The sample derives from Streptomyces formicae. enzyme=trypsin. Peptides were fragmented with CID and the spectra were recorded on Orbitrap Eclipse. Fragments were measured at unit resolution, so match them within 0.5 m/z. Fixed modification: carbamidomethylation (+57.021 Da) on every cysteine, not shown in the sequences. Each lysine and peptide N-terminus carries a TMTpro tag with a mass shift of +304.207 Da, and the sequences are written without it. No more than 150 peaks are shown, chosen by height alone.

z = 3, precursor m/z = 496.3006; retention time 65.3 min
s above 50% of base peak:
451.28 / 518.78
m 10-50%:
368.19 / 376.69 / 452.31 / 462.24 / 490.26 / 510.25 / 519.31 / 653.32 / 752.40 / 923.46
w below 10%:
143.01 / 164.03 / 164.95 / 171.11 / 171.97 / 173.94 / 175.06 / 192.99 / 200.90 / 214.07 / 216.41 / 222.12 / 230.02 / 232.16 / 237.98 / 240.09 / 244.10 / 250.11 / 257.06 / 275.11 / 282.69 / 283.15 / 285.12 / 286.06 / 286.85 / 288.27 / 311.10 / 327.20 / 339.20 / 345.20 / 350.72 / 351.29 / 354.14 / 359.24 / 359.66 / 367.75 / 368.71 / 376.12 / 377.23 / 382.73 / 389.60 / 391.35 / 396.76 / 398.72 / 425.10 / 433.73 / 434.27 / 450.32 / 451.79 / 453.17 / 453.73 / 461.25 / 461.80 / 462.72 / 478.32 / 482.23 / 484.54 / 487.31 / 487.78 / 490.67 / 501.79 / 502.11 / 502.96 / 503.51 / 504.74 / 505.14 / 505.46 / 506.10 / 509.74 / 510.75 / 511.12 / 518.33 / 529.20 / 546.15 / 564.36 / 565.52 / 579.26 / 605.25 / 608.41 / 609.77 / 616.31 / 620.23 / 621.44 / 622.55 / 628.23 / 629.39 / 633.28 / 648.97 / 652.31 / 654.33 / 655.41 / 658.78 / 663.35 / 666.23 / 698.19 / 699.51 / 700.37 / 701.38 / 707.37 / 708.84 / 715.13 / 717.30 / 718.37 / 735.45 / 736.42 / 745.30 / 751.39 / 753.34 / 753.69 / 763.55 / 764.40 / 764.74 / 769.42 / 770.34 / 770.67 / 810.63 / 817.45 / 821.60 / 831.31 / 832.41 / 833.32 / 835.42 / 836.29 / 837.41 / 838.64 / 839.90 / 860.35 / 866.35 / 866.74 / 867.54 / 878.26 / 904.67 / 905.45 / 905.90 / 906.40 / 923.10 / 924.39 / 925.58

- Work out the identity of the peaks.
  451.28: y1
564.36: y2
282.69: y2(2+)
621.44: y3
735.45: y4
368.19: y4(2+)
653.32: b3
752.40: b4
376.69: b4(2+)
433.73: b5(2+)
923.46: b6
462.24: b6(2+)
518.78: b7(2+)
905.45: b6-H2O
509.74: b7-H2O(2+)
478.32: a2
490.26: prec-H2O(3+)
565.52: y2 M+1
622.55: y3 M+1
654.33: b3 M+1
736.42: y4 M+1
753.34: b4 M+1
924.39: b6 M+1

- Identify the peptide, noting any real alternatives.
  SNFVNGIK
Estimated probability: 99%

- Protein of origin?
  Putative cytochrome P450 hydroxylase (KY5_2597, A0A291Q7Z9), residues 408 to 415.

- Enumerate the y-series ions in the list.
  y1, y2, y3 and y4.